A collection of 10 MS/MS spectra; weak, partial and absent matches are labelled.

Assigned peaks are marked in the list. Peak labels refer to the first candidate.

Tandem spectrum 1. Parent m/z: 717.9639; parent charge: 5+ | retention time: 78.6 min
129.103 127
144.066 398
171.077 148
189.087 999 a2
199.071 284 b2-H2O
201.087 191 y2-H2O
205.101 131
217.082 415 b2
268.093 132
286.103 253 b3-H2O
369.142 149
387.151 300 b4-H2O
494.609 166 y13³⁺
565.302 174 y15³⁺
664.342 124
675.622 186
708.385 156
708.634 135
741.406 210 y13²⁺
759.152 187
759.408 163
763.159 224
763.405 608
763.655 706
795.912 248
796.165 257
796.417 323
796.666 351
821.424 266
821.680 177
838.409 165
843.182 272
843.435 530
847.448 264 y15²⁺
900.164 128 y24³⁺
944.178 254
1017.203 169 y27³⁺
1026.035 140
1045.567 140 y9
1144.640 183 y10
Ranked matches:
  DTSTMGYMAAKKHLEINPDHSIVETLRQKAEA at M+1 - 55%

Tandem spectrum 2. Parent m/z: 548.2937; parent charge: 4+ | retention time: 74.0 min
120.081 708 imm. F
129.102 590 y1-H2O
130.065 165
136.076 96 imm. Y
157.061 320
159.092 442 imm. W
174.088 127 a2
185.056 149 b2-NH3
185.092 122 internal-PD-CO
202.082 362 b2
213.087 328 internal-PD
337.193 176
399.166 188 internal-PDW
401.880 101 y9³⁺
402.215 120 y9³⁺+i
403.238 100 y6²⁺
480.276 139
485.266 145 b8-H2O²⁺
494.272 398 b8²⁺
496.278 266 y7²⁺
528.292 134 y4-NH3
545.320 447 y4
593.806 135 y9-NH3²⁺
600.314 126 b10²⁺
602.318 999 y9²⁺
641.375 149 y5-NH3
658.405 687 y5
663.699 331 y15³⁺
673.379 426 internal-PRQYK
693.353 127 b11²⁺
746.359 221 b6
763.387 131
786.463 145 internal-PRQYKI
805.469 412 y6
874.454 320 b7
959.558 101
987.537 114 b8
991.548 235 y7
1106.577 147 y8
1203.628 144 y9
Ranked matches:
  SNPRQYKIPDWFLNRQK - 99%

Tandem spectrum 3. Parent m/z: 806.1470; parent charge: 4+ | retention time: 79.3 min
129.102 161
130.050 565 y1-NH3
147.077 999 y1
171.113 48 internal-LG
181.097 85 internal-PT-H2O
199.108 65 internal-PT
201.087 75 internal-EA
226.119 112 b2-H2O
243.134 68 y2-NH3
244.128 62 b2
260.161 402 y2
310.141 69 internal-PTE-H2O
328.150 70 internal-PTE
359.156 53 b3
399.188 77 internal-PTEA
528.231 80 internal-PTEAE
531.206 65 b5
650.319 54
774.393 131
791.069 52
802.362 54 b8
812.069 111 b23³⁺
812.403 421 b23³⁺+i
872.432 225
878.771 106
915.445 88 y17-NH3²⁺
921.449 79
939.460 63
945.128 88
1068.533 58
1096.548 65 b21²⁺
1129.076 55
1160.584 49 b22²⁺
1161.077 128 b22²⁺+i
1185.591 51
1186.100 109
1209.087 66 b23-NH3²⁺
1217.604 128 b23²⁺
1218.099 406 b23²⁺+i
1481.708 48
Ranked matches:
  DKDGDGTITTKELGTVM(ox)RSLGQNPTEAELQ at M+1 - 80%

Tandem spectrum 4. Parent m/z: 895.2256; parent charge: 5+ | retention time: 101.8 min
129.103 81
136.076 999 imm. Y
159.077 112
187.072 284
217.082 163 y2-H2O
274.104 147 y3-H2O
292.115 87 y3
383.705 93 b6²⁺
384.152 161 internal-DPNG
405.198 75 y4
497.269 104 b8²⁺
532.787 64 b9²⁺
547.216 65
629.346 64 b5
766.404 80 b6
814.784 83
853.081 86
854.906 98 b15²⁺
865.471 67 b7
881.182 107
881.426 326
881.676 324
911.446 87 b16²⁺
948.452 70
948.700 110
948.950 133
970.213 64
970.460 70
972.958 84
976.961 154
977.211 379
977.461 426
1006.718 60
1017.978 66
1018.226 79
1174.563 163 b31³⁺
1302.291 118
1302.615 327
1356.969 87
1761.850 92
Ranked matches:
  MREIVHVQAGQC(cam)GNQIGSKFWEIISDEHGVDPNGNYIGES at M+1 - 70%
  MREIVHVQAGQC(cam)GNQIGSKFWEIISDEHGVDPN(deam)GNYIGES - 15%

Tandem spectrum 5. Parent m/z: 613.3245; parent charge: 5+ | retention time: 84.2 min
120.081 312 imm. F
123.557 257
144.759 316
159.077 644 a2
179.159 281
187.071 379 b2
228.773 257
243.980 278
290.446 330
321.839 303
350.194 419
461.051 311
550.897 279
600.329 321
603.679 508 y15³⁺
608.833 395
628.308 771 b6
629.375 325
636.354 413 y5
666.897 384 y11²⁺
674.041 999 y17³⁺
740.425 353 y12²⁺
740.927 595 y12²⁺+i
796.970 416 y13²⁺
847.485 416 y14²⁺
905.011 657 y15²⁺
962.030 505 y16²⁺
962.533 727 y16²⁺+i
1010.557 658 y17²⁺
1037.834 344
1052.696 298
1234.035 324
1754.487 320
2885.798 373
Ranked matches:
  DAAKNQVAMNPNN(deam)TIFDAKRLIGRKFE - 80%
  DAAKNQVAMNPN(deam)NTIFDAKRLIGRKFE - 5%

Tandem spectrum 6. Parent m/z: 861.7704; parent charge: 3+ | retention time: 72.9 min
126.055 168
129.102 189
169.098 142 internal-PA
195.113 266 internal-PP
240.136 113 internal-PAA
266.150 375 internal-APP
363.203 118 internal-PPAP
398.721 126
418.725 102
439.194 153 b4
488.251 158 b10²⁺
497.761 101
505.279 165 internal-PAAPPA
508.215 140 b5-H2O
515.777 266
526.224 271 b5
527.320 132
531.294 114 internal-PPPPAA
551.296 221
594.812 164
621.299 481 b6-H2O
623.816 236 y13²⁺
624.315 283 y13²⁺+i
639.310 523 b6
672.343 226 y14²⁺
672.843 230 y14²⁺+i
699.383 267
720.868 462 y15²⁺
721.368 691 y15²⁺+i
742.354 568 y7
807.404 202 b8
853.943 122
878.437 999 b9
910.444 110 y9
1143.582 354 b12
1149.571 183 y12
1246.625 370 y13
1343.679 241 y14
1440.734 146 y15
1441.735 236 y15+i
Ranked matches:
  DSVHSLPAAPPAPPPPAAPAPPHASYA - 90%

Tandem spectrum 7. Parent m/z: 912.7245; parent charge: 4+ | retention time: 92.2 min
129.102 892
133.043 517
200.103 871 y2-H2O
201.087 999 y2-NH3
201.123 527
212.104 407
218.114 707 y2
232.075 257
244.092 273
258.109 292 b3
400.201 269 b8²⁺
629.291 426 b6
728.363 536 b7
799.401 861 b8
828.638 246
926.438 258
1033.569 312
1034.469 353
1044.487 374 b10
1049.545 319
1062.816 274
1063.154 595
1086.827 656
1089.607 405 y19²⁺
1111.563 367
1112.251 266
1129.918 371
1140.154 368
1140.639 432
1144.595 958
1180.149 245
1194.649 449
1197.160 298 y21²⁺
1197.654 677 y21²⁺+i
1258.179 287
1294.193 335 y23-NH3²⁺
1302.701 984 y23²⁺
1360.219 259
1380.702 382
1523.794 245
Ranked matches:
  DAAKN(deam)QVAMNPNNTIFDAKRLIGRKFEDATVQA - 75%
  DAAKNQ(deam)VAMNPNNTIFDAKRLIGRKFEDATVQA - 15%

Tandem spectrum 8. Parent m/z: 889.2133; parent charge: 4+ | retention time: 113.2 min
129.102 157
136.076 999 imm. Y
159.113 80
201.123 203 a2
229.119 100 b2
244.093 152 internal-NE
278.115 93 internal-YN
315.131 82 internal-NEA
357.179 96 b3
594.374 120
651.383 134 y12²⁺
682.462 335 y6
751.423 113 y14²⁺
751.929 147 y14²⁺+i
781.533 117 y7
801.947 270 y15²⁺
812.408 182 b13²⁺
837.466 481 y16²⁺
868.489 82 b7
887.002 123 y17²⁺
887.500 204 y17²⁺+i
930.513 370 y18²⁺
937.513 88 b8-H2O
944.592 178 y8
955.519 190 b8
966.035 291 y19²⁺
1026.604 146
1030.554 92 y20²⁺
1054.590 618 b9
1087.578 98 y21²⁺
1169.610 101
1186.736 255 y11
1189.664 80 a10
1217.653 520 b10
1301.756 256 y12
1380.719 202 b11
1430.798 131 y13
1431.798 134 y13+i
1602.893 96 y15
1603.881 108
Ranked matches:
  DLQLERISVYYNEASVATAEN(deam)GGKYVPRAILL - 90%

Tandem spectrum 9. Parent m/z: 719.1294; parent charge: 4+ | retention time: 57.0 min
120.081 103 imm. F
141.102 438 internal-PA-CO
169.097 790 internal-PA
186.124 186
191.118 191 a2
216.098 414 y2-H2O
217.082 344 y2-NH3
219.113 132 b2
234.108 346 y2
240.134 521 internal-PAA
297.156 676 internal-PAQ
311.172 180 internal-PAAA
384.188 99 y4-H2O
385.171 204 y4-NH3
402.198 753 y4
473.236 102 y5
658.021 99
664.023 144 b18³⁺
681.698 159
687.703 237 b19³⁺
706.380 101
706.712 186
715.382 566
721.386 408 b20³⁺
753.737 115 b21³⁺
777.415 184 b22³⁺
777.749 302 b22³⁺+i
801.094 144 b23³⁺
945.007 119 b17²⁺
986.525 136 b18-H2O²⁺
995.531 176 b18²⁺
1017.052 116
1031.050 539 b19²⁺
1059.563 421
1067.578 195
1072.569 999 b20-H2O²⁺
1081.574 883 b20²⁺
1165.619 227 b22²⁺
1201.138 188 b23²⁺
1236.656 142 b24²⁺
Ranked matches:
  AFMGTLKKDRIREEAAATATPAAAPAQS - 90%

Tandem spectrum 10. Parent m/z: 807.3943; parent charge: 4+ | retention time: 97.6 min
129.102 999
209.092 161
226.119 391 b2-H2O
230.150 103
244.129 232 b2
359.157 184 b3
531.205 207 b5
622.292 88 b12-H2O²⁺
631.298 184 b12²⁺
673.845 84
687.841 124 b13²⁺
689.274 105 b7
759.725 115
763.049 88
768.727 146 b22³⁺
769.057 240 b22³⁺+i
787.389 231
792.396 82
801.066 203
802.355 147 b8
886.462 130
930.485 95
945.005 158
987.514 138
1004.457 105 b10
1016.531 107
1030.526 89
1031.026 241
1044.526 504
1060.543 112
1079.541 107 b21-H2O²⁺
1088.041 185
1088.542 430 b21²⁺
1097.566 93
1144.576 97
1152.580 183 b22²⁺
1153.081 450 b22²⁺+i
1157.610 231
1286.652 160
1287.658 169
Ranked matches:
  DKDGDGTITTKELGTVMRSLGQNPTEAELQ plus a sodium ion in place of a proton (+21.982 Da), site not determined - 40%

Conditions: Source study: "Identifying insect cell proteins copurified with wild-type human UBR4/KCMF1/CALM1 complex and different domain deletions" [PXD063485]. organism=Trichoplusia ni. Digested with Asp-N. Instrument: Orbitrap Exploris 480; fragmentation: HCD.